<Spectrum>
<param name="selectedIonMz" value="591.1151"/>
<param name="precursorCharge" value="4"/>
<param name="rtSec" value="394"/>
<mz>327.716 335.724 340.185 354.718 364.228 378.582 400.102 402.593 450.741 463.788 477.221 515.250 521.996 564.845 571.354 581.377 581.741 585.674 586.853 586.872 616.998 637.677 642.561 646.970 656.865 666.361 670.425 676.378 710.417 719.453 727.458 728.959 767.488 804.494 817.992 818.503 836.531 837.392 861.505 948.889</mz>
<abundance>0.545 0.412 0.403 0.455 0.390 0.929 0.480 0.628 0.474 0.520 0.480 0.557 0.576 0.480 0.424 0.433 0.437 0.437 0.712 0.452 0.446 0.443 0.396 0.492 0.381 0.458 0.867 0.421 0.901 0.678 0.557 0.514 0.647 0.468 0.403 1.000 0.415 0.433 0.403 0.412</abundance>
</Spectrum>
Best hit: QTKKAAVPTPAKKAAVTPGKKAVA 60%; alternatively none of these 40%
Neutral mass: 2360.431 Da
Peak annotations: b7(2+) (364.23), precursor-NH3(4+) (586.85), y7 (670.43), b7-NH3 (710.42), b7 (727.46), y17(2+) (817.99)

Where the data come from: Organism: Mus musculus. The sample: material: liver; extract: endogenous peptide extract. Digestion protocol: none (no protease). Tandem mass spectra were obtained on timsTOF HT.